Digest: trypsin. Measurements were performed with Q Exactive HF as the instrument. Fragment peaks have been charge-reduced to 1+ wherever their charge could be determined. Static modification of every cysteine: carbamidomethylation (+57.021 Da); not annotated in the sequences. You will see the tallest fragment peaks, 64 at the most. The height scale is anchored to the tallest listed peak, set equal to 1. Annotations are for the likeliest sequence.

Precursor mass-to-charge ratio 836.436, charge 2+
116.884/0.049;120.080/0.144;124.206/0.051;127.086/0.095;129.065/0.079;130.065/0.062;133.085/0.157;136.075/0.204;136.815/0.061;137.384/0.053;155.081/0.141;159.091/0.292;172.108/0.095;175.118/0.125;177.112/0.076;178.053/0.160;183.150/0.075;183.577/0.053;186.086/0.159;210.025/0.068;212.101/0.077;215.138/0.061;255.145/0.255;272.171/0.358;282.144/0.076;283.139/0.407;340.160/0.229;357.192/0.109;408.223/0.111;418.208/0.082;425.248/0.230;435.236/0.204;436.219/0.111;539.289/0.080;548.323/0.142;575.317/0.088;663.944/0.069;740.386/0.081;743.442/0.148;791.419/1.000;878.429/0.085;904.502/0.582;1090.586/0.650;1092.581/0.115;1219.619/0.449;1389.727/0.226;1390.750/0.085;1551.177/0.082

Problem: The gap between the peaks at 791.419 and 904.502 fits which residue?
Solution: The difference is 113.083, which corresponds to leucine or isoleucine (L/I), residue mass 113.084.

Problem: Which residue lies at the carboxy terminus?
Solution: Arginine [R].

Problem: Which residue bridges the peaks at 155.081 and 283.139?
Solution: A difference of 128.058 is observed; it matches glutamine (Q), residue mass 128.059.

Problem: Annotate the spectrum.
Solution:
ion	m/z
y1 +R	175.118
y2 +P	272.171
y3 +Y	435.236
y4 +I	548.323
y6 +GW	791.419
y7 +I	904.502
y8 +W	1090.586
y9 +E	1219.619
y11 +GL	1389.727
b2 +PG	155.081
b3 +Q	283.139
b4 +G	340.160
y3-NH3	418.208
b5-NH3	436.219
a2	127.086
a3	255.145
internal-GQ	186.086
internal-WIG	357.192
Imm-Y	136.075
Imm-W	159.091

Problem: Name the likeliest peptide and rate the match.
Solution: PGQGLEWIGWIYPR
Est. probability: 0.99
Lower-ranked matches: none

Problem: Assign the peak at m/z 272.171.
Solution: That's y2 at m/z 272.171, in other words the last 2 residues (PR), charge 1+.

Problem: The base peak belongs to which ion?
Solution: m/z: 791.419 | Ion: y6 | Description: the last 6 residues (GWIYPR), charge 1+